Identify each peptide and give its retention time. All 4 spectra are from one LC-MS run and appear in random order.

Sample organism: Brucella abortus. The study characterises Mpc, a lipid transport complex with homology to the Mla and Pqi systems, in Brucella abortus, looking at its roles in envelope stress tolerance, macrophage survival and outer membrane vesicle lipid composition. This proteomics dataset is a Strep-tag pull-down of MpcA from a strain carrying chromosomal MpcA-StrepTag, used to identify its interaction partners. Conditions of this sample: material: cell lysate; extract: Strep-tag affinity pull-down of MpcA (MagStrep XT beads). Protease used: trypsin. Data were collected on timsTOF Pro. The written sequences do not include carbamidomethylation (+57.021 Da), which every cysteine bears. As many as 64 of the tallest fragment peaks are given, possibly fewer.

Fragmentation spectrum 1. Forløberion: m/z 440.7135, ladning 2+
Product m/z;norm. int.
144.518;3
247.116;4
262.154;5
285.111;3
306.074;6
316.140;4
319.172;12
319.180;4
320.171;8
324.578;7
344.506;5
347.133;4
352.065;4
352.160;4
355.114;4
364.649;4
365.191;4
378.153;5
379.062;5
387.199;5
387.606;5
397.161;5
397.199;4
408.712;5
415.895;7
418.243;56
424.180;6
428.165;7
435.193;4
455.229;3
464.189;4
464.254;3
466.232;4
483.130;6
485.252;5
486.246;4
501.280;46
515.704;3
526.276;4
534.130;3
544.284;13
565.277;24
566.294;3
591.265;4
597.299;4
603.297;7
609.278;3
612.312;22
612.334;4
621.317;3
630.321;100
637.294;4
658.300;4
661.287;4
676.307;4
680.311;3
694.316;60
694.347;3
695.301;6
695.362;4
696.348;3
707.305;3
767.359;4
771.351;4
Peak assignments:
ion	m/z
y2 +SR	262.154
y3 +G	319.172
y4 +V	418.243
y5 +M(+15.99)	565.277
y6 +E	694.316
y7^2 +V	397.199
y5-CH4SO	501.280
y6-CH4SO	630.321
y6-H2O	676.307
precursor-CH4SO^2	408.712
Hits:
1. SVEM(+15.99)VGSR (99%)
RT: 12.3 min

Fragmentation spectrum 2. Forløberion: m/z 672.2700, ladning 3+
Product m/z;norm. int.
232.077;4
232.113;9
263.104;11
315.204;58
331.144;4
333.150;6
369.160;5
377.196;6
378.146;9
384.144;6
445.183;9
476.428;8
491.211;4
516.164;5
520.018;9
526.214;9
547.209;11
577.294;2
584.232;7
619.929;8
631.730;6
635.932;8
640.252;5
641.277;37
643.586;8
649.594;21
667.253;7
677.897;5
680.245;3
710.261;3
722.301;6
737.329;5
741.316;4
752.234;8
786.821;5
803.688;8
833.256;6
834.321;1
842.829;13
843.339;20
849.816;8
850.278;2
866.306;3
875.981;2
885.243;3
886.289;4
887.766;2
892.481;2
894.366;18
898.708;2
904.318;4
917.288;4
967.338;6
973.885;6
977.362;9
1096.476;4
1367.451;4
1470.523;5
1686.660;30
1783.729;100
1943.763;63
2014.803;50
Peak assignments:
ion	m/z
y3 +PAK	315.204
y5 +FD	577.294
y6 +C	737.329
y11^2	641.277
y14^2 +NCE	842.829
y15 +V	1783.729
y16 +C	1943.763
b2 +AC	232.077
b3 +V	331.144
b4 +N	445.183
y14-NH3^2	834.321
precursor	2014.803
internal FD	263.104
Hits:
1. ACVNCEADKDDCFDPAK (99%)
RT: 18.7 min

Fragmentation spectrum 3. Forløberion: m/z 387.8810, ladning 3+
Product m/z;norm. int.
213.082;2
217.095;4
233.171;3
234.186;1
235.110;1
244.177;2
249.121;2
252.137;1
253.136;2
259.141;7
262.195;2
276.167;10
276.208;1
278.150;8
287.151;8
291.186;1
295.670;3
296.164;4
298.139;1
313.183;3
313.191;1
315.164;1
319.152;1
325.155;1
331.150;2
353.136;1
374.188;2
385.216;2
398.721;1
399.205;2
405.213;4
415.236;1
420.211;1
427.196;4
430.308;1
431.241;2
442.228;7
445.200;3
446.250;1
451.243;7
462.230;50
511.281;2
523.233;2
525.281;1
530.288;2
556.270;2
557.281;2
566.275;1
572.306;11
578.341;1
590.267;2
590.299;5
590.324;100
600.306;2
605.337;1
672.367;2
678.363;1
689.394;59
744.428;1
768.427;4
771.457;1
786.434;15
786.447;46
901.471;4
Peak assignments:
ion	m/z
y2 +TR	276.167
y3 +E	405.213
y4 +G	462.230
y5 +K	590.324
y5^2	295.670
y6 +V	689.394
y7 +P	786.447
y8 +D	901.471
y8^2	451.243
b5	572.306
y2-NH3	259.141
y4-NH3	445.200
y5-NH3^2	287.151
y6-NH3	672.367
y7-H2O	768.427
y7-NH3^2	385.216
y8-H2O^2	442.228
internal KGE	315.164
Hits:
1. LFDPVKGETR (99%)
RT: 22.1 min

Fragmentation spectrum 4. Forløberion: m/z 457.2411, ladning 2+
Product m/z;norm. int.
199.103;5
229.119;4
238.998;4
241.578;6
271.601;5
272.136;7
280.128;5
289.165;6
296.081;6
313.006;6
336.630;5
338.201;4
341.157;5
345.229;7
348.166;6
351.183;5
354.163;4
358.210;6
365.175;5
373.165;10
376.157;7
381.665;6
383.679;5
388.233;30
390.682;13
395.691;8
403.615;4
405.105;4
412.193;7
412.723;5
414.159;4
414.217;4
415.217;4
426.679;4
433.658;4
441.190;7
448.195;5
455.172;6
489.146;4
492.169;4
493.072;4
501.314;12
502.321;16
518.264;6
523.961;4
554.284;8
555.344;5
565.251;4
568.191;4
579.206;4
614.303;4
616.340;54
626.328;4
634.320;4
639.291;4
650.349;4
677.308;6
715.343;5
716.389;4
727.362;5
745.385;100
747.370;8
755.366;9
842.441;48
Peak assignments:
ion	m/z
y2 +NR	289.165
y3 +V	388.233
y4 +I	501.314
y5 +D	616.340
y6 +E	745.385
y7 +P	842.441
y2-NH3	272.136
y6-H2O	727.362
y7-H2O^2	412.723
b3-H2O	280.128
internal DI	229.119
internal PEDIV	554.284
Hits:
1. APEDIVNR (99%)
RT: 15.5 min